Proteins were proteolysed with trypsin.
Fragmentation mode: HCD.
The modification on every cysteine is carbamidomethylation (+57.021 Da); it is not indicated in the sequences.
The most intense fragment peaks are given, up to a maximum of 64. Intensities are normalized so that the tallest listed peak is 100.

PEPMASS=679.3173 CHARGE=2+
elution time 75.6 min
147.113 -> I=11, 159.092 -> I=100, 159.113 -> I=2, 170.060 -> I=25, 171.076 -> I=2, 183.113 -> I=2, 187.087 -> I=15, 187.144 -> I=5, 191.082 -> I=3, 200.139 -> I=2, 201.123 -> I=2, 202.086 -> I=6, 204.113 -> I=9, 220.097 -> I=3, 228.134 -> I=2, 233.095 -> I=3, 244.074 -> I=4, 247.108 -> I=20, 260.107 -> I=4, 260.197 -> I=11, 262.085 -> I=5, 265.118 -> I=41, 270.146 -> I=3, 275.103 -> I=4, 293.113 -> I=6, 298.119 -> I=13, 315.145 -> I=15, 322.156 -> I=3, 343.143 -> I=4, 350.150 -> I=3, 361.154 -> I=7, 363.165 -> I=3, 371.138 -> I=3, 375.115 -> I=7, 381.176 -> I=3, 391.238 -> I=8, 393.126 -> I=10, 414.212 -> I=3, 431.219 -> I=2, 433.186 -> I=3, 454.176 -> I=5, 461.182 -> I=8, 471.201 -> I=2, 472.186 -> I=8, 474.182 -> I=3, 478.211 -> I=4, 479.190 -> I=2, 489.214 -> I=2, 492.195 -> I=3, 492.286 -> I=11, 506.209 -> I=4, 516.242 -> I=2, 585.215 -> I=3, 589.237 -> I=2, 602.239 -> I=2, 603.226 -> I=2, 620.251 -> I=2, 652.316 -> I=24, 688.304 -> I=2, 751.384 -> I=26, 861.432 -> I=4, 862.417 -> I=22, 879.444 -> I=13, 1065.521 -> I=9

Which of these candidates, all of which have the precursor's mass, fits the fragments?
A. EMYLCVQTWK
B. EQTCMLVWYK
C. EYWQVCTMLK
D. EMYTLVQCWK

Option C. Per candidate, the matched b and y ions number 1 for A, 1 for B, 10 for C and 1 for D.

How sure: high, 99%
Assigned peaks: y1 = 147.113, y2 = 260.197, y3 = 391.238, y4 = 492.286, y5 = 652.316, y6 = 751.384, y7 = 879.444, y8 = 1065.521, b2 = 293.113, b3 = 479.190, y7-18 = 861.432, y7-17 = 862.417, y7-18^2+ = 431.219, b2-18 = 275.103, b3-18 = 461.182, b4-18 = 589.237, b5-18 = 688.304, a2 = 265.118, internal QV-28 = 200.139, internal QV = 228.134, internal TM = 233.095, internal CT-18 = 244.074, internal VC = 260.107, internal CT = 262.085, internal WQ = 315.145, internal YW-28 = 322.156, internal VCT-18 = 343.143, internal YW = 350.150, internal VCT = 361.154, internal CTM-18 = 375.115, internal CTM = 393.126, internal WQV = 414.212, internal YWQ = 478.211, internal QVCT = 489.214, internal VCTM = 492.195, internal CTML = 506.209, imm. W = 159.092